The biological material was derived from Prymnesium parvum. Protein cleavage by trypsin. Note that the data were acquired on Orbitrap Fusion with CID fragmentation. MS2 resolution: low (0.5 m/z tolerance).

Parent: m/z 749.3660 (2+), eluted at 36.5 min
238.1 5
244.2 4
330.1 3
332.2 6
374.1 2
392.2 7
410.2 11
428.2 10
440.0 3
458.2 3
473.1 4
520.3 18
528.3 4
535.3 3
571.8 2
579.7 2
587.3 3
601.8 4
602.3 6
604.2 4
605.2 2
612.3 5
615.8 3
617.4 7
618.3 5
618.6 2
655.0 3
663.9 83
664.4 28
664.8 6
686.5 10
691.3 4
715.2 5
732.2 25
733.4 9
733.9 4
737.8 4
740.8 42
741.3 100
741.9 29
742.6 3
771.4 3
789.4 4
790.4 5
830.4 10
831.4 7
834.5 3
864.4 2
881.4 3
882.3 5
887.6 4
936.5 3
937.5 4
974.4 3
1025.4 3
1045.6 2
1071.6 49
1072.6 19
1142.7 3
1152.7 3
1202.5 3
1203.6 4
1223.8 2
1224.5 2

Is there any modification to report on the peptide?
No modification to report.

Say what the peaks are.
244.2: y2+ +PK, 617.4: y6+, 732.2: y7+ +D, 789.4: y8+ +G, 936.5: y9+ +F, 881.4: b8+, 1025.4: b10+ +SG, 771.4: y8-H2O+, 330.1: b3-NH3+, 458.2: b4-NH3+, 691.3: b6-H2O+, 864.4: b8-NH3+, 740.8: p-H2O++, 741.3: p-NH3++, 733.4: y7+ isotope

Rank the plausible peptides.
QFAQSFGDSGTKPK (prob. 99%)

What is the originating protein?
enoyl-[acyl-carrier-protein] reductase (AB1Y20_004257, A0AB34J974), residues 75 to 88.

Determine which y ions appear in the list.
y2, y6, y7, y8 and y9.

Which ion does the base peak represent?
The ion observed at m/z 741.3 is p-NH3++. It represents the whole peptide after loss of ammonia.

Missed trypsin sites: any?
Missed cleavages: none.